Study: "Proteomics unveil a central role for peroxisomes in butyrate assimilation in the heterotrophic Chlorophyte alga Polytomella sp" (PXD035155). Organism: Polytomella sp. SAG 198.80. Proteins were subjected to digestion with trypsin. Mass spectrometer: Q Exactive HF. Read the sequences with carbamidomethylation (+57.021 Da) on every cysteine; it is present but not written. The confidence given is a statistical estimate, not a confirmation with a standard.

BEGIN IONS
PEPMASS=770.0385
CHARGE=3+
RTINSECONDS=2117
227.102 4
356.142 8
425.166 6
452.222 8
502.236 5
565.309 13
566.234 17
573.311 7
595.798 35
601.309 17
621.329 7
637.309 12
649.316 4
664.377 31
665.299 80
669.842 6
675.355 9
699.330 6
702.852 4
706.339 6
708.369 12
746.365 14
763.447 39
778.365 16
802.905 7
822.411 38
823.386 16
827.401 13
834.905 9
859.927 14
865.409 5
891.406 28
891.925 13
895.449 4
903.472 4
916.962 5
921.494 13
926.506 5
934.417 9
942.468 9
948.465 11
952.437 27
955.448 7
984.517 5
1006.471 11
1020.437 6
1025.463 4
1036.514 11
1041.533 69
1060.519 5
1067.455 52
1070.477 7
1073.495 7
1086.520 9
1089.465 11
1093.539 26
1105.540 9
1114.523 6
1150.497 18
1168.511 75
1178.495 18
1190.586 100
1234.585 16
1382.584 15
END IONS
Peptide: GSHGIIVVYDVTDEDSFNNVK
How sure: 99%
Modified residues: none; Precursor mass error: -3.6 ppm; Cleavages seen: 12 of 20; Protein match: Uncharacterized protein (PPAR00522_LOCUS4648, A0A7S0UPC8); Precursor neutral mass: 2307.094 Da
Peak assignments: 452.222 [b5] | 565.309 [b6] | 621.329 [y5] | 664.377 [b7] | 669.842 [b13-18(2+)] | 708.369 [y6] | 763.447 [b8] | 823.386 [y7] | 926.506 [b9] | 934.417 [y8-18] | 952.437 [y8] | 1041.533 [b10] | 1067.455 [y9] | 1150.497 [y10-18] | 1168.511 [y10] | 1382.584 [y12]
Looks chimeric with: EAFPGDVFYLHSR (2+), giving 675.355 [y5] | 921.494 [y7] | 1036.514 [y8] | 1093.539 [y9] | 1190.586 [y10]